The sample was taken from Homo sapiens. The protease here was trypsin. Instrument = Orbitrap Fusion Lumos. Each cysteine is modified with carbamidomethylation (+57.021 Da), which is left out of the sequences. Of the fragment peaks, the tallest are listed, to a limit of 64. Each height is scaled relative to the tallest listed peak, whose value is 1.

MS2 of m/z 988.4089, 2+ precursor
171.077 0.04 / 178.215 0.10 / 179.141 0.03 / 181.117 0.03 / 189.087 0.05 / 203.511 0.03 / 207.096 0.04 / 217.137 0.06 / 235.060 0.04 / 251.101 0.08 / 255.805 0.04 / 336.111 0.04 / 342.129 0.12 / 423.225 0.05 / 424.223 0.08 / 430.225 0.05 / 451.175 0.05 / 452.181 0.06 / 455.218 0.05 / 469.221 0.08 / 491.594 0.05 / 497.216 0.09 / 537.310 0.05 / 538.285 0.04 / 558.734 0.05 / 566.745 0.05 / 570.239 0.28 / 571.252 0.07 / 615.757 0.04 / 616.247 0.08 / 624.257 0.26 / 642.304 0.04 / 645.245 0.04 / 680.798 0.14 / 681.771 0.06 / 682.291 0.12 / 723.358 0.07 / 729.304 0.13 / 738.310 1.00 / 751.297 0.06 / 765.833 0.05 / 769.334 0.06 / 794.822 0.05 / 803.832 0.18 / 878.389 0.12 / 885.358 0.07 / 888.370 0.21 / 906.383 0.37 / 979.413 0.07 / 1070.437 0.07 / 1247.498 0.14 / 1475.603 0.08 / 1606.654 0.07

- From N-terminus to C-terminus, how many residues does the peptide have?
  Residues: 17.

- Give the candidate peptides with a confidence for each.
  1. LMDHGQSHPEDIDMYST, near certain

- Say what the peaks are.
  207.10 is y2, 729.30 is y6, 1070.44 is y9, 497.22 is b4, 682.29 is b6, 769.33 is b7, 906.38 is b8, 566.75 is b10^2, 1247.50 is b11, 624.26 is b11^2, 680.80 is b12^2, 1475.60 is b13, 738.31 is b13^2, 1606.65 is b14, 803.83 is b14^2, 885.36 is b15^2, 189.09 is y2-H2O, 888.37 is b8-H2O, 794.82 is b14-H2O^2, 217.14 is a2, 469.22 is a4, 878.39 is a8, 979.41 is parent-H2O^2, 251.10 is int(YS), 342.13 is int(PED), 570.24 is int(PEDID)

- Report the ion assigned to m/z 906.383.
  The ion b8 accounts for m/z 906.383: the first 8 residues (LMDHGQSH), charge 1+.

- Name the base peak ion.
  The m/z 738.310 peak is b13^2, meaning the first 13 residues (LMDHGQSHPEDID), charge 2+.

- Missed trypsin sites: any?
  Zero.